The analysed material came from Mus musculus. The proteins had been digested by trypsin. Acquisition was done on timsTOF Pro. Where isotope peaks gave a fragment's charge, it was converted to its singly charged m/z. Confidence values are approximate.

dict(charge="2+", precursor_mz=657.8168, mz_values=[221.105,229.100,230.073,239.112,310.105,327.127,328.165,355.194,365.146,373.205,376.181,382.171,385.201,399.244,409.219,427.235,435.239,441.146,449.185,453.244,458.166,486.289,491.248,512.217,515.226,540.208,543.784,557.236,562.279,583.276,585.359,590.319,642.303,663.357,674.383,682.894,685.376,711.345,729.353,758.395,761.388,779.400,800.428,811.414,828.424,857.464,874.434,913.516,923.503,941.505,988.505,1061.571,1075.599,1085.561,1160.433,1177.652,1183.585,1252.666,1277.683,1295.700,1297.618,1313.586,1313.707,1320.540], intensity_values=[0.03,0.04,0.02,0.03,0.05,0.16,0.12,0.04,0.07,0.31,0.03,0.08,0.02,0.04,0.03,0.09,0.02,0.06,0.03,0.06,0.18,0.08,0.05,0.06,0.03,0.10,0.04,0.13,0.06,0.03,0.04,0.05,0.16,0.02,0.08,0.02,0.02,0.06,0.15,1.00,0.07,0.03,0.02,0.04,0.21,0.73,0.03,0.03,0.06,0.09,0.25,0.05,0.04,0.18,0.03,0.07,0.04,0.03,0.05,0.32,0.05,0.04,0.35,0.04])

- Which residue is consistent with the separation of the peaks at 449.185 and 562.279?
  Spacing 113.094 -> leucine or isoleucine (L/I), residue mass 113.084.

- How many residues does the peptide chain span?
  Residue count: 11.

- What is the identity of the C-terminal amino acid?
  Residue: arginine (R).

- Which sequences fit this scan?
  - DNPMVVPLC[Carbamidomethyl]NR (99%)

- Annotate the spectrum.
  758.395 y6, 857.464 y7, 988.505 y8, 1085.561 y9, 458.166 b4, 642.303 y5-NH3, 327.127 b3, 557.236 b5, 328.165 int(PMV), 540.208 b5-NH3, 427.235 int(PMVV), 562.279 y4, 441.146 b4-NH3, 310.105 b3-NH3, 229.100 int(PM), 449.185 y3, 230.073 b2

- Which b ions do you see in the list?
  b2, b3, b4 and b5.

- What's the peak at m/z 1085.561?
  Ion: y9. m/z: 1085.561. Corresponds to the last 9 residues (PMVVPLCNR), charge 1+.

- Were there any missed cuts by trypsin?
  Missed cleavages: none.